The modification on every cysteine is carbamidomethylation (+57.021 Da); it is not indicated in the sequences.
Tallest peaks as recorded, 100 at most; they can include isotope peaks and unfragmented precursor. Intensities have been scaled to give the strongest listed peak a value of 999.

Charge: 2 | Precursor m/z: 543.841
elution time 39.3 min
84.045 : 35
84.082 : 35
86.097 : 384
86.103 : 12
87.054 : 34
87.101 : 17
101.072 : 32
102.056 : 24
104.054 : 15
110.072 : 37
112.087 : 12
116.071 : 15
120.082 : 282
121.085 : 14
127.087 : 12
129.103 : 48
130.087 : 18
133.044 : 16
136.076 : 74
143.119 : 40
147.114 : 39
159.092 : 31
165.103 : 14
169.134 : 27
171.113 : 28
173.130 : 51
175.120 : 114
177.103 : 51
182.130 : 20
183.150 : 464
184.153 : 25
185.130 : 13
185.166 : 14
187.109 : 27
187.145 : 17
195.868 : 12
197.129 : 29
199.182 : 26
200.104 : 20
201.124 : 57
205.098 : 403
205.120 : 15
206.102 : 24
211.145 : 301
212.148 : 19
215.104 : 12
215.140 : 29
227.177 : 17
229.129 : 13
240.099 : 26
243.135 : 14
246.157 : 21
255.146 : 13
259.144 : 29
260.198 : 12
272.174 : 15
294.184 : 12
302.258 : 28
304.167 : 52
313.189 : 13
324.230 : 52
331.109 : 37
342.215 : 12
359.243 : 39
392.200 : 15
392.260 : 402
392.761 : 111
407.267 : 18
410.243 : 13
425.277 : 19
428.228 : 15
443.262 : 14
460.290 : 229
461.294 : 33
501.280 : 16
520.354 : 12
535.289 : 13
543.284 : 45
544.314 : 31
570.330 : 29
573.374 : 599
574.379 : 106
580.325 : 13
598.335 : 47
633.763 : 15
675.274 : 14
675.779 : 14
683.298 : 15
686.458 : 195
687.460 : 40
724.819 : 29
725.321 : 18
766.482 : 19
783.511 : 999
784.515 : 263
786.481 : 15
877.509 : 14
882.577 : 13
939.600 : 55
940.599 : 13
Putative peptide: FGVPIITLAR (confidence 99%)
Formula: C52H87N13O12 | Intensity explained: 80% | Backbone bonds with an ion: 9 of 9 | Protein match: Carboxylic ester hydrolase (LOC100050685, A0A9L0SFT5) | Location: 412-421 | Neutral mass: 1085.667 Da | Specificity: one end was not made by the enzyme
Assignments: immonium L/I at 86.10; immonium L/I isotope at 87.10; immonium R-NH3 at 112.09; immonium F at 120.08; immonium F isotope at 121.09; int VP-CO at 169.13; y1 at 175.12; a2 at 177.10; int PI-CO at 183.15; int PI-CO isotope at 184.15; int LA at 185.13; int IT-CO at 187.15; int VP at 197.13; int II-CO at 199.18; b2 at 205.10; b2 isotope at 206.10; int PI at 211.15; int PI isotope at 212.15; int IT at 215.14; int II at 227.18; y2-NH3 at 229.13; y2 at 246.16; b3 at 304.17; int PII at 324.23; y3-NH3 at 342.22; y3 at 359.24; y7 2+ at 392.26; y7 2+ isotope at 392.76; int PIIT at 425.28; y4-NH3 at 443.26; y4 at 460.29; y4 isotope at 461.29; y5 at 573.37; y5 isotope at 574.38; y6 at 686.46; y6 isotope at 687.46; y7-NH3 at 766.48; y7 at 783.51; y7 isotope at 784.52; y8 at 882.58; y9 at 939.60; y9 isotope at 940.60

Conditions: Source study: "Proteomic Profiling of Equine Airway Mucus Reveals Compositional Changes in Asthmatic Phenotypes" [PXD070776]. Sample: Equus caballus. Conditions of this sample: material: airway mucus from bronchoalveolar lavage fluid; extract: Alcian Blue precipitated mucus pellet, FASP tryptic digest. Protease: trypsin. Acquired on Q Exactive HF with HCD.